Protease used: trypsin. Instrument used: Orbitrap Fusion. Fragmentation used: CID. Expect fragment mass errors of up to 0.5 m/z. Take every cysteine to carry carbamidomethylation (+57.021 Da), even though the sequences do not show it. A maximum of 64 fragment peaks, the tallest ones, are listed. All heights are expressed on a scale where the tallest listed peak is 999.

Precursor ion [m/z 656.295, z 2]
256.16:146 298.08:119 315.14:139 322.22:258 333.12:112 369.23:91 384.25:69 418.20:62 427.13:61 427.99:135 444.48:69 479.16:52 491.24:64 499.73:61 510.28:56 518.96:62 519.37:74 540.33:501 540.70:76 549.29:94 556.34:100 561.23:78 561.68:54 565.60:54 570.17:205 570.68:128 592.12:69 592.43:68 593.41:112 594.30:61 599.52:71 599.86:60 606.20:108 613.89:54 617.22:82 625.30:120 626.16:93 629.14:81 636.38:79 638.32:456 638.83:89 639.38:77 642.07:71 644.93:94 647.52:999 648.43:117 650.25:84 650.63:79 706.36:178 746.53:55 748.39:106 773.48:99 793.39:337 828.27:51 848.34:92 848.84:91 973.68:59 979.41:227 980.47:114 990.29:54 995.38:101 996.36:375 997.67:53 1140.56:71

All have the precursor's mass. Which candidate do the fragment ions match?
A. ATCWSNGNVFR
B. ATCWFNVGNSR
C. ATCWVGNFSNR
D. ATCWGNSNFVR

Select A (ATCWSNGNVFR).

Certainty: 99%
Peak identities:
- y2, 322.22
- y5, 592.43
- y6, 706.36
- y7, 793.39
- y8, 979.41
- y9^2+, 570.17
- b3, 333.12
- b5, 606.20
- b9, 990.29
- b3-H2O, 315.14
- a4, 491.24
- p-H2O^2+, 647.52
- y8 13C, 980.47